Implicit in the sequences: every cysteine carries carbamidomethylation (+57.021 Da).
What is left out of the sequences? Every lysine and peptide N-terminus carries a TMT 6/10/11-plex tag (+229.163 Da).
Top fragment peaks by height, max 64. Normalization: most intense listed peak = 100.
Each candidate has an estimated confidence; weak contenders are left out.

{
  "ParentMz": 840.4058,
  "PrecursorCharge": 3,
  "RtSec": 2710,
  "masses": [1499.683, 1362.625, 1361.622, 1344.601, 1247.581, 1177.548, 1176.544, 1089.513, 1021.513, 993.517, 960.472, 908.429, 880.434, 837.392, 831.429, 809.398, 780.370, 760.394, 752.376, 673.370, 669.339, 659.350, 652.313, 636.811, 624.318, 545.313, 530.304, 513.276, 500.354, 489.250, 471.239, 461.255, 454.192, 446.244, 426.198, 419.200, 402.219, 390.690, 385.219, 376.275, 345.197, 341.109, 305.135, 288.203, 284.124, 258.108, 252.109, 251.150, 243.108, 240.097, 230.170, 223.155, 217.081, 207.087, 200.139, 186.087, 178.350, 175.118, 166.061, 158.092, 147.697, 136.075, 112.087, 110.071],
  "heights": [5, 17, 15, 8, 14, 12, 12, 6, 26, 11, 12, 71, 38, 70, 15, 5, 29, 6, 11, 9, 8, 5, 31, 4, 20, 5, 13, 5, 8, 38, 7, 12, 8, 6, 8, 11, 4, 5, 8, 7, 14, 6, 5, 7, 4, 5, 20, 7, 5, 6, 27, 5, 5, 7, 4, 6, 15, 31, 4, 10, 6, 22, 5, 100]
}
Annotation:
* 175.118 = y1 +R
* 288.203 = y2 +I
* 530.304 = y4 +QN
* 659.350 = y5 +E
* 760.394 = y6 +T
* 831.429 = y7 +A
* 960.472 = y8 +E
* 1089.513 = y9 +E
* 1176.544 = y10 +S
* 1247.581 = y11 +A
* 1361.622 = y12 +N
* 345.197 = b1 +N(+0.98)
* 402.219 = b2 +G
* 489.250 = b3 +S
* 652.313 = b4 +Y
* 780.370 = b5 +Q
* 837.392 = b6 +G
* 908.429 = b7 +A
* 1021.513 = b8 +L
* 636.811 = b10 2+ +HN
* 158.092 = y1-NH3
* 385.219 = y3-NH3
* 513.276 = y4-NH3
* 1344.601 = y12-NH3
* 471.239 = b3-H2O
* 461.255 = a3
* 624.318 = a4
* 752.376 = a5
* 809.398 = a6
* 880.434 = a7
* 993.517 = a8
* 186.087 = internal-QG
* 217.081 = internal-SE
* 223.155 = internal-LH-CO
* 240.097 = internal-EQ-H2O
* 243.108 = internal-QN
* 251.150 = internal-LH
* 252.109 = internal-HN
* 258.108 = internal-EQ
* 110.071 = imm H
* 112.087 = imm R-NH3
* 136.075 = imm Y
* 230.170 = intact tag
* 1177.548 = y10 isotope
* 1362.625 = y12 isotope
Candidate peptides:
- N(+0.98)GSYQGALHNASEEATEQNIR [0.99]
PTMs: deamidation on N1
Mass error: +2.7 ppm
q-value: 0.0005
Neutral mass: 2518.196 Da

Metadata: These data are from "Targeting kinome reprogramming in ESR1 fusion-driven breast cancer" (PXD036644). Species listed for the study: Homo sapiens and Mus musculus. Peptides were generated by digestion with trypsin. The instrument was LTQ Orbitrap, and the fragmentation method was HCD.